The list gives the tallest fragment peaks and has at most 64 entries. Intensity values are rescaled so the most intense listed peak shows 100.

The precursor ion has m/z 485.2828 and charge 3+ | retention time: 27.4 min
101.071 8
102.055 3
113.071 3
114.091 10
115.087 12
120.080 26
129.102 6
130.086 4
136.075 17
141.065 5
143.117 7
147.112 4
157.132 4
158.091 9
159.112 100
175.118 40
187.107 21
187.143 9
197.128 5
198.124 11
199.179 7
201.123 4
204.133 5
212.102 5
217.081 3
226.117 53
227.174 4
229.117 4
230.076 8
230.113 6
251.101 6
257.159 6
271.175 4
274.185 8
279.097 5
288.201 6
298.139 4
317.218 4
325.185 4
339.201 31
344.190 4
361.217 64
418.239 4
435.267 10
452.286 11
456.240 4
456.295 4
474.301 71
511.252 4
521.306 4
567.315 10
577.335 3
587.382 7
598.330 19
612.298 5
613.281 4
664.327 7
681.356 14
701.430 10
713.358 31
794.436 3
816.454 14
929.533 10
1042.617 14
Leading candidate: SVPQLIDNLLSVR (0.99)
PTMs: none | Elemental formula: C64H112N18O20 | Theoretical neutral mass: 1452.8300 Da | Mass error: -2.4 ppm | Precursor neutral mass: 1452.827 Da | Residues the ladder does not order: S1-V2, P3-Q4
Annotation:
- imm(Q), 101.071
- y1-NH3, 158.091
- a2, 159.112
- y1, 175.118
- b2, 187.107
- int VP, 197.128
- int PQ-CO, 198.124
- int LI-CO, 199.179
- int LS, 201.123
- int PQ, 226.117
- int LI, 227.174
- int ID, 229.117
- int DN, 230.076
- y2-NH3, 257.159
- y2, 274.185
- int VPQ, 325.185
- int PQL, 339.201
- y3-NH3, 344.190
- y3, 361.217
- int PQLI, 452.286
- int LIDN, 456.240
- y4-H2O, 456.295
- y4, 474.301
- y10-NH3(2+), 577.335
- y5, 587.382
- int PQLIDN, 681.356
- y6, 701.430
- y7, 816.454
- y8, 929.533
- y9, 1042.617

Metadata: The protease used was trypsin. For these measurements the instrument was Q Exactive HF and fragmentation was done by HCD.